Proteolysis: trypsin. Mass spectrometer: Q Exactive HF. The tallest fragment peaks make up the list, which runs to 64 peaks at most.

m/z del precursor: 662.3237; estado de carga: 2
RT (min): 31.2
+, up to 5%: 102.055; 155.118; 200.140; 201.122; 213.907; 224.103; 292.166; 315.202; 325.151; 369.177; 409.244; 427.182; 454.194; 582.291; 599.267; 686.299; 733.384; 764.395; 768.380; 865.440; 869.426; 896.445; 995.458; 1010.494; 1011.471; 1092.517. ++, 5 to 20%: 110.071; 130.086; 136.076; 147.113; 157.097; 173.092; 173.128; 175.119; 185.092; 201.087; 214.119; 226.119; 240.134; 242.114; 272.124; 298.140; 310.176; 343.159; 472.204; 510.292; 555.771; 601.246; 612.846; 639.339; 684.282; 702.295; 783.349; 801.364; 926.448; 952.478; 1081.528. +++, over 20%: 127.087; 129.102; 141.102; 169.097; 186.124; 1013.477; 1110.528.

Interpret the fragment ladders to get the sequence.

The neutral mass calculated from the precursor m/z 662.3237 and charge 2+ is 1322.633 Da.

y series, reading in from the C-terminus, initial value water plus a proton (19.018):
y1 147.113: +128.095 = K
y2 310.176: +163.063 = Y
y3 409.244: +99.068 = V
y4 510.292: +101.048 = T
y5 639.339: +129.047 = E
y6 768.380: +129.041 = E
y7 869.426: +101.046 = T
y8 926.448: +57.022 = G
y9 1013.477: +87.029 = S
y10 1110.528: +97.051 = P
From the final y ion to the whole peptide (MH+): 213.11 = a gap, perhaps G + R, or N + V

Together the steps give <213.11>PSGTEETVYK, with each open stretch written as its mass.

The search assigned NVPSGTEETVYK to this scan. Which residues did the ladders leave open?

The gap of 213.11 is NV, calculated 213.111.
Whole peptide: calculated 1322.635 Da, measured 1322.633.

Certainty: very strong, 99%
Peak labels: Imm-E 102.055, y1-H2O 129.102, y1-NH3 130.086, Imm-Y 136.076, y1 147.113, internal PS-CO 157.097, internal TV-CO 173.128, internal PS 185.092, a2 186.124, internal TV 201.122, b2 214.119, internal PSG-H2O 224.103, internal PSG 242.114, y2-H2O 292.166, y2 310.176, internal PSGT 343.159, y3 409.244, internal PSGTE 472.204, y4 510.292, y10^2 555.771, internal PSGTEE 601.246, y5 639.339, y6 768.380, y7 869.426, y8 926.448, y9-H2O 995.458, y9 1013.477, y10-H2O 1092.517, y10 1110.528